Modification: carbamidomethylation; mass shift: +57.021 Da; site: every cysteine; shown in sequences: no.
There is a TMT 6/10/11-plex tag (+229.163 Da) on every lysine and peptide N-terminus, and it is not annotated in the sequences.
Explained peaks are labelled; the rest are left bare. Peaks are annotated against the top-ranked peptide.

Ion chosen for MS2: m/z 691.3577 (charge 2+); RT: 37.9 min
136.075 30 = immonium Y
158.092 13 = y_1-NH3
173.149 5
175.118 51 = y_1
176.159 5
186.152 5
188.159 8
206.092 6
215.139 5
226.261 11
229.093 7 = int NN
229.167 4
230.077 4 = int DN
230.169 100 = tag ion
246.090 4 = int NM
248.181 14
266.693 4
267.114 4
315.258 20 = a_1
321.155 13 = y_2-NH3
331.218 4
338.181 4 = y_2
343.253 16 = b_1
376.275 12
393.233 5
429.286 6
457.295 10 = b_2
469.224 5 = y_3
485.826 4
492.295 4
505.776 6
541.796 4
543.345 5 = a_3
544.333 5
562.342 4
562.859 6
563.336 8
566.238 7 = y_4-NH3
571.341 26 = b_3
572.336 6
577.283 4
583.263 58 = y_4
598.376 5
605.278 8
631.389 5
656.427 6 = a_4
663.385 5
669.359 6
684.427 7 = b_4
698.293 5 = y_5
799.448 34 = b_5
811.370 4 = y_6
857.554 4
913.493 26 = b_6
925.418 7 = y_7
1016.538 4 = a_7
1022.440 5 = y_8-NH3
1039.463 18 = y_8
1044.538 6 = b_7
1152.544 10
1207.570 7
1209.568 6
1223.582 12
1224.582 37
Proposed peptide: INNIDNMYR
Confidence in the match: 99%
Modified residues: only the fixed ones; Elemental formula: C56[13C]4H97N16[15N]O18S; Calculated mass: 1380.7023 Da; Explained intensity: 66%; Bonds covered: 8 of 8; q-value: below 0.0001; From protein: tRNA (guanine(37)-N(1))-methyltransferase (TRMT5, Q32P41); Protein positions: 240-248; Organism: Homo sapiens; Observed mass: 1380.701 Da

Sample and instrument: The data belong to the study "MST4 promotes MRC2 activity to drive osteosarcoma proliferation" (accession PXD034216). organism=Homo sapiens. Sample conditions: strain: SaOS-2; material: osteosarcoma cells; tmt mix: MST4 overexpression and empty vector control, three replicates each. For digestion, trypsin was used. Spectra from Orbitrap Fusion, fragmentation method HCD.